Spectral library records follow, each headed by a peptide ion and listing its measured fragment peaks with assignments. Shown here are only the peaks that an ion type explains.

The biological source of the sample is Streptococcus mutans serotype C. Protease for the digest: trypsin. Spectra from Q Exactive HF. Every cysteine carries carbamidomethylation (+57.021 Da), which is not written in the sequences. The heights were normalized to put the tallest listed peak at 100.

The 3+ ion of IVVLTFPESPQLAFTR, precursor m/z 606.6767
-----
171.149 = 7 <int(VV-CO)>
175.118 = 20 <y1>
185.165 = 100 <a2>
197.128 = 8 <int(LT-H2O)>
198.123 = 7 <int(PQ-CO)>
199.108 = 25 <int(PE-CO)>
199.144 = 7 <int(VV)>
213.160 = 94 <b2>
215.138 = 7 <int(LT)>
221.128 = 17 <int(TF-CO)>
226.118 = 35 <int(PQ)>
227.102 = 42 <int(PE)>
245.128 = 6 <int(FP)>
249.123 = 7 <int(TF)>
259.140 = 7 <y2-NH3>
276.166 = 11 <y2>
296.123 = 6 <int(PES-H2O)>
296.197 = 30 <int(VLT-H2O)>
312.228 = 28 <b3>
314.134 = 28 <int(PES)>
314.206 = 15 <int(VLT)>
339.202 = 8 <int(PQL)>
374.170 = 8 <int(FPE)>
408.224 = 10 <y7-NH3^2+>
416.737 = 30 <y7^2+>
423.234 = 30 <y3>
451.249 = 8 <y8-H2O^2+>
461.273 = 7 <int(VLTF)>
494.272 = 68 <y4>
508.348 = 9 <b5-H2O>
573.305 = 12 <y10^2+>
655.423 = 11 <b6-H2O>
718.388 = 17 <y6-NH3>
735.415 = 40 <y6>
832.467 = 98 <y7>
919.499 = 58 <y8>
1048.542 = 21 <y9>
1127.575 = 7 <y10-H2O>
1128.572 = 8 <y10-NH3>
1145.595 = 69 <y10>
-----
Confidence: 99%